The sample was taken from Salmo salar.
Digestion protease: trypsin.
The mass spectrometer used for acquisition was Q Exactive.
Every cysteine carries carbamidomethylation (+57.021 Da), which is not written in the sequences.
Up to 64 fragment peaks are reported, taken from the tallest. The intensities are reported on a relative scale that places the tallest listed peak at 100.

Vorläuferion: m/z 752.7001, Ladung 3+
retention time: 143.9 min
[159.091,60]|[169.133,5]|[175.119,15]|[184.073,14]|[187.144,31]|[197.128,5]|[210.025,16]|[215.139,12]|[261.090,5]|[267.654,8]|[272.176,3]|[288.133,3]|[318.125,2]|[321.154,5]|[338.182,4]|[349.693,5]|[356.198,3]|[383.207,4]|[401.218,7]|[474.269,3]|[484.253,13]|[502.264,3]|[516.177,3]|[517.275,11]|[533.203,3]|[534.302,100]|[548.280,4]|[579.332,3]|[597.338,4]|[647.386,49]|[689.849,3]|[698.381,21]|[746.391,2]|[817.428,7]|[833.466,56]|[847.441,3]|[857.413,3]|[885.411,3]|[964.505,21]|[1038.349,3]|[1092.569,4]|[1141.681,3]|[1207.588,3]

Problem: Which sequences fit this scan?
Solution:
1. TLWTIM[Oxidation]EGTDQMWLPVYR [98%]

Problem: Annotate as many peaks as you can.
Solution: y4 (534.30), imm. W (159.09), y6 (833.47), y5 (647.39), a2 (187.14), y7 (964.51), y1 (175.12), b4-H2O (484.25), b2 (215.14), y4-NH3 (517.28), y4++ (267.65), b3 (401.22), b2-H2O (197.13), y2-NH3 (321.15), b5-H2O (597.34), y8 (1092.57), y2 (338.18), b3-H2O (383.21), a4 (474.27), b4 (502.26), y9 (1207.59), internal-WT (288.13), internal-MW (318.13)

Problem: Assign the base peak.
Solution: The m/z 534.302 peak is y4, meaning the last 4 residues (PVYR), charge 1+.

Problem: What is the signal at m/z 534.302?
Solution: It is y4 at m/z 534.302: the last 4 residues (PVYR), charge 1+.